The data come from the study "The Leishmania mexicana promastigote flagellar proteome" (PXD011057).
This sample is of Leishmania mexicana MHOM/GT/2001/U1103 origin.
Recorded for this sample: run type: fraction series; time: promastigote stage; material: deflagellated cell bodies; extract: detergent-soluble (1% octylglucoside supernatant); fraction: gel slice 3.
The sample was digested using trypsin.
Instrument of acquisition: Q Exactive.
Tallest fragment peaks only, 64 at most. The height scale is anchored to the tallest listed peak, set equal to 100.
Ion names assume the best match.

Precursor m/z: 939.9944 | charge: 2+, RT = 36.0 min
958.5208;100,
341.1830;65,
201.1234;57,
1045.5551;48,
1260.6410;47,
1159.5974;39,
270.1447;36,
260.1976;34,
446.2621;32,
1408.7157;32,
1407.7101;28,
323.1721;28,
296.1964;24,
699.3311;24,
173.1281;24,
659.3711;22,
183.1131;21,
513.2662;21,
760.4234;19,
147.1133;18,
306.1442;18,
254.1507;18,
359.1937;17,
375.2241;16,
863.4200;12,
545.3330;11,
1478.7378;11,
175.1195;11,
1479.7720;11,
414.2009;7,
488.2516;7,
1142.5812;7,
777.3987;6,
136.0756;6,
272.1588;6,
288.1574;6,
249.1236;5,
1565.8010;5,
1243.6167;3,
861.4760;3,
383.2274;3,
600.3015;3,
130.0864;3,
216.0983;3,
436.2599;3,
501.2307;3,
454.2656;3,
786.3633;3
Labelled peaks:
m/z 147.1133: y1
m/z 260.1976: y2
m/z 375.2241: y3
m/z 446.2621: y4
m/z 545.3330: y5
m/z 659.3711: y6
m/z 760.4234: y7
m/z 861.4760: y8
m/z 958.5208: y9
m/z 1045.5551: y10
m/z 1159.5974: y11
m/z 1260.6410: y12
m/z 1407.7101: y13
m/z 1478.7378: y14
m/z 1565.8010: y15
m/z 201.1234: b2
m/z 130.0864: y1-NH3
m/z 1142.5812: y11-NH3
m/z 1243.6167: y12-NH3
m/z 183.1131: b2-H2O
m/z 296.1964: b3-H2O
m/z 383.2274: b4-H2O
m/z 454.2656: b5-H2O
m/z 173.1281: a2
m/z 216.0983: int TN
m/z 249.1236: int FT
m/z 254.1507: int LSA-H2O
m/z 270.1447: int SLS-H2O
m/z 272.1588: int LSA
m/z 288.1574: int SLS
m/z 306.1442: int SAF
m/z 359.1937: int SLSA
m/z 414.2009: int PTTN
m/z 513.2662: int PTTNV
m/z 1408.7157: y13 isotope
What it could be:
  ISLSAFTNSPTTNVADLK [99%]
Elemental formula: C82H135N21O29 | Intensity explained: 81% | Backbone bonds with an ion: 16 of 17 | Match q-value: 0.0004 | Species: Leishmania mexicana | Order not fixed by the main ion series: I1-S2